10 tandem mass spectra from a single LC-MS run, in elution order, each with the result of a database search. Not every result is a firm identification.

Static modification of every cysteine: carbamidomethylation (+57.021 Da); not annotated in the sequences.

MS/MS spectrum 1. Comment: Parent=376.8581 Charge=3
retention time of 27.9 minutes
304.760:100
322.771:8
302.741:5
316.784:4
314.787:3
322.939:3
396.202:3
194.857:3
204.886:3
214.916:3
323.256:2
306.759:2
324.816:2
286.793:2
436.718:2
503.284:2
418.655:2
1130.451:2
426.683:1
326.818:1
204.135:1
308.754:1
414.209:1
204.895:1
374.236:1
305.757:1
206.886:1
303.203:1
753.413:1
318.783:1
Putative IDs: {"ERQPDEAVGK": "90%"}
PTMs: none; Monoisotopic mass: 1127.5571 Da; Precursor error: -4.1 ppm; Backbone bonds with an ion: 4 of 9
Fragment ions: 396.202 -> b3-H2O+, 503.284 -> y5+, 204.135 -> y2+, 414.209 -> b3+, 303.203 -> y3+

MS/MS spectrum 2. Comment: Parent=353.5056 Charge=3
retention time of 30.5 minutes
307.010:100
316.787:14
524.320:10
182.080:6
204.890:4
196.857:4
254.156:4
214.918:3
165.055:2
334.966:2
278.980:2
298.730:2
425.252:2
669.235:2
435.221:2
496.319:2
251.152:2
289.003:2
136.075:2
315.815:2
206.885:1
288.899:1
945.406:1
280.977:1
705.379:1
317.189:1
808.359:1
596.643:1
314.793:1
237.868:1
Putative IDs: {"LHFEM[+15.9949]THK": "90%"}
PTMs: oxidation on M5; Monoisotopic mass: 1057.5015 Da; Precursor error: -6.2 ppm; Backbone bonds with an ion: 2 of 7
Fragment ions: 251.152 -> b2+, 315.815 -> y7+++, 945.406 -> y7+, 808.359 -> y6+

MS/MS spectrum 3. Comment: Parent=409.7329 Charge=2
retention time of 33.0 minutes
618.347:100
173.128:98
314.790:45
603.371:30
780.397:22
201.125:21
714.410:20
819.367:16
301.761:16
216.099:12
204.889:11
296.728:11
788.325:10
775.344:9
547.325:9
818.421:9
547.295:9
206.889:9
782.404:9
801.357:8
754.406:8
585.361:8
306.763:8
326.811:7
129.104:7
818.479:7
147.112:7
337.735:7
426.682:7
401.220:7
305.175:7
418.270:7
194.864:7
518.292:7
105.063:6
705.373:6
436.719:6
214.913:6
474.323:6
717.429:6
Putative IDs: {"TVAELTGK": "80%"}
Fragment ions: 618.347 -> y6+, 173.128 -> a2+, 201.125 -> b2+, 129.104 -> y1-H2O+, 147.112 -> y1+, 401.220 -> p-NH3++, 418.270 -> y4+

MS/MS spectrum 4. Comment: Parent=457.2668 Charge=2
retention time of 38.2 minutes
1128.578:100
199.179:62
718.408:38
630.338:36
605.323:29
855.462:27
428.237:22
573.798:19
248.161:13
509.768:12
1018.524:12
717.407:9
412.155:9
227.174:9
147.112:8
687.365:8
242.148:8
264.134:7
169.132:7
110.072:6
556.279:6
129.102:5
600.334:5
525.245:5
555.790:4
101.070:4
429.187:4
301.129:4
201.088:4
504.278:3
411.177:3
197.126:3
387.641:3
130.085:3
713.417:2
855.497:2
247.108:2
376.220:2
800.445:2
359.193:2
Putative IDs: {"ILPLDGSAK": "45%", "LLTDVGPAK": "15%", "PVDLLGATK": "5%"}
Another sequence also explains some of the peaks.
Fragment ions for the leading candidate: 199.179 -> a2+, 227.174 -> b2+, 147.112 -> y1+, 687.365 -> y7+, 129.102 -> y1-H2O+, 130.085 -> y1-NH3+, 800.445 -> y8+
Likely co-fragmented peptide: LIQYHLTQQTK, charge 3, m/z 458.26; its peaks: 248.161 -> y2+, 376.220 -> y3+, 504.278 -> y4+, 605.323 -> y5+, 718.408 -> y6+

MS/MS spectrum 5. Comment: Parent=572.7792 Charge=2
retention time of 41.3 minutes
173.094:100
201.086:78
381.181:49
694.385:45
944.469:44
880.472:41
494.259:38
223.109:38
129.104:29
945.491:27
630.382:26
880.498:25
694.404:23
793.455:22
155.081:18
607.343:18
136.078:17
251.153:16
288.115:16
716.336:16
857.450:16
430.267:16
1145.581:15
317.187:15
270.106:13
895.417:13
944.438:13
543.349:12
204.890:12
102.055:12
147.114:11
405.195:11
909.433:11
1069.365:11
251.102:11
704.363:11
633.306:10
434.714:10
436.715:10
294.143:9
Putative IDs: {"AESYSLISM[+15.9949]K": "99%"}
PTMs: oxidation on M9; Monoisotopic mass: 1143.5482 Da; Precursor error: -3.8 ppm; Backbone bonds with an ion: 8 of 9
Fragment ions: 173.094 -> a2+, 201.086 -> b2+, 381.181 -> y3+, 694.385 -> y6+, 944.469 -> y8+, 880.472 -> y8-CH4SO+, 494.259 -> y4+, 630.382 -> y6-CH4SO+, 607.343 -> y5+, 136.078 -> imm. Y, 288.115 -> b3+, 857.450 -> y7+, 430.267 -> y4-CH4SO+, 270.106 -> b3-H2O+, 543.349 -> y5-CH4SO+, 102.055 -> imm. E, 147.114 -> y1+, 251.102 -> internal-SY, 294.143 -> y2+

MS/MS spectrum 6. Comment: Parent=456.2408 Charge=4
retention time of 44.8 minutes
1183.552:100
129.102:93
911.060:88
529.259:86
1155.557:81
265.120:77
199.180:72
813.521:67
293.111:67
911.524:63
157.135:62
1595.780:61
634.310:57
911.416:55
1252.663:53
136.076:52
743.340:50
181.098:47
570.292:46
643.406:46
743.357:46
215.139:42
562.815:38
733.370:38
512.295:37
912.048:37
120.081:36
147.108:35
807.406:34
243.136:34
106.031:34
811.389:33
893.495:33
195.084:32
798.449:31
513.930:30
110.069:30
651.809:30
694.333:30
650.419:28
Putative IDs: {"LLGHVFPSTHTENELK": "90%"}
PTMs: none; Monoisotopic mass: 1820.9421 Da; Precursor error: -4.4 ppm; Backbone bonds with an ion: 5 of 15
Fragment ions: 129.102 -> y1-H2O+, 1155.557 -> y10+, 199.180 -> a2+, 1595.780 -> y14+, 570.292 -> y15+++, 733.370 -> y6+, 120.081 -> imm. F, 243.136 -> y4-H2O++, 110.069 -> imm. H, 651.809 -> y11++

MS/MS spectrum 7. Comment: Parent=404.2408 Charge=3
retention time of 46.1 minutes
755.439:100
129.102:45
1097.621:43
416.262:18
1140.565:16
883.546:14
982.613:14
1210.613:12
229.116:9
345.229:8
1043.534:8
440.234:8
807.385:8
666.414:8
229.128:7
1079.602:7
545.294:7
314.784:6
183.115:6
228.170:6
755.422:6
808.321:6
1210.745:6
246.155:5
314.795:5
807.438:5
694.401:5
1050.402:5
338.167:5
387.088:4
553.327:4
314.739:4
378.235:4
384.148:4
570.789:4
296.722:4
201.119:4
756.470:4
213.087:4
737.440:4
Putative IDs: {"LDVKPLEAVAR": "99%"}
PTMs: none; Monoisotopic mass: 1209.7081 Da; Precursor error: -6.2 ppm; Backbone bonds with an ion: 9 of 10
Fragment ions: 755.439 -> y7+, 1097.621 -> y10+, 416.262 -> y4+, 883.546 -> y8+, 982.613 -> y9+, 229.116 -> b2+, 345.229 -> y3+, 666.414 -> b6+, 229.128 -> y2-NH3+, 1079.602 -> y10-H2O+, 545.294 -> y5+, 228.170 -> internal-VK, 246.155 -> y2+, 553.327 -> b5+, 201.119 -> a2+, 737.440 -> y7-H2O+

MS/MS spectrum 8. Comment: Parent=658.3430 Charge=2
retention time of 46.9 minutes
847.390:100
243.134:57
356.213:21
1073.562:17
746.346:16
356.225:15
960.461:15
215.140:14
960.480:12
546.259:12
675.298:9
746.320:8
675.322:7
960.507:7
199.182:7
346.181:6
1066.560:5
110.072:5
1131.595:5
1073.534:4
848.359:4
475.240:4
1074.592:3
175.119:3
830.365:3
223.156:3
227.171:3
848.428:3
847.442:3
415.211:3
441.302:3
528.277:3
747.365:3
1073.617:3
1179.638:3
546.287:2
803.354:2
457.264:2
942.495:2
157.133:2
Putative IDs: {"LELITAEAEGNR": "99%"}
PTMs: none; Monoisotopic mass: 1314.6779 Da; Precursor error: -4.9 ppm; Backbone bonds with an ion: 8 of 11
Fragment ions: 847.390 -> y8+, 243.134 -> b2+, 356.213 -> b3+, 1073.562 -> y10+, 746.346 -> y7+, 215.140 -> a2+, 960.480 -> y9+, 546.259 -> y5+, 675.298 -> y6+, 346.181 -> y3+, 175.119 -> y1+, 830.365 -> y8-NH3+, 528.277 -> y10-H2O++, 457.264 -> internal-ELIT

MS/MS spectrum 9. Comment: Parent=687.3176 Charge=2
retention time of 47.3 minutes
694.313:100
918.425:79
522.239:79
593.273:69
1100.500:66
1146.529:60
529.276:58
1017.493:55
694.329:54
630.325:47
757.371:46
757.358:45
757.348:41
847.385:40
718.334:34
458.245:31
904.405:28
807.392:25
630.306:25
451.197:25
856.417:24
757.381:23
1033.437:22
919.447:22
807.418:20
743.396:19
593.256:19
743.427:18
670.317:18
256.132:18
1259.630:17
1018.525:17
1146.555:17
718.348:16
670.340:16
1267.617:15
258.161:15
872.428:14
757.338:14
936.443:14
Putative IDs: {"SSVDEVSFYANR": "90%"}
PTMs: none; Monoisotopic mass: 1372.6259 Da; Precursor error: -3.8 ppm; Backbone bonds with an ion: 4 of 11
Fragment ions: 1100.500 -> y9+, 757.358 -> y6+, 856.417 -> y7+, 256.132 -> b3-H2O+, 670.340 -> y5+

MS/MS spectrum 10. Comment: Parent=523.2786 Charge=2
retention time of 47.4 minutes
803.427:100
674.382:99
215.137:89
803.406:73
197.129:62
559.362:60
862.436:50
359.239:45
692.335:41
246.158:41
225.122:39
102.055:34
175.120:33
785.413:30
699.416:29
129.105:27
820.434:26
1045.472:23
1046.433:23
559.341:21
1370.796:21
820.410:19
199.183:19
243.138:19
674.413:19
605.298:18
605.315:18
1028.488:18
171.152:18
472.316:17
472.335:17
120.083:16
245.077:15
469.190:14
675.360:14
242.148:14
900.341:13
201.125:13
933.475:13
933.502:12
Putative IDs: {"ELEDSLLAR": "99%"}
PTMs: none; Monoisotopic mass: 1044.5451 Da; Precursor error: -2.4 ppm; Backbone bonds with an ion: 7 of 8
Fragment ions: 803.427 -> y7+, 674.382 -> y6+, 215.137 -> a2+, 559.362 -> y5+, 359.239 -> y3+, 246.158 -> y2+, 225.122 -> b2-H2O+, 102.055 -> a1+, 175.120 -> y1+, 785.413 -> y7-H2O+, 243.138 -> b2+, 472.316 -> y4+, 245.077 -> internal-ED, 469.190 -> b4-H2O+, 201.125 -> internal-SL

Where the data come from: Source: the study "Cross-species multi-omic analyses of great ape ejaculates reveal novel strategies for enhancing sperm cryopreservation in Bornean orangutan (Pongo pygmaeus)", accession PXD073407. Organisms in this study: Pan troglodytes and Pongo pygmaeus. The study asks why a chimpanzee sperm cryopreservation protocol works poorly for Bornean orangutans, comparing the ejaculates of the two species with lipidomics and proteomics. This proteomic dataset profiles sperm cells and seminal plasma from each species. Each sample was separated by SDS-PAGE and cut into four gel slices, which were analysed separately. Ejaculates were centrifuged to separate seminal plasma from PBS-washed sperm. Proteins were run on 10% SDS-PAGE and each lane cut into 4 slices, then reduced, alkylated and digested with Lys-C/trypsin. Peptides were desalted and analysed by LC-MS/MS on an Orbitrap Fusion and searched against human SwissProt with Mascot. The sample: material: sperm cells. The protein sample was treated with trypsin for digestion. Which instrument? Orbitrap Fusion.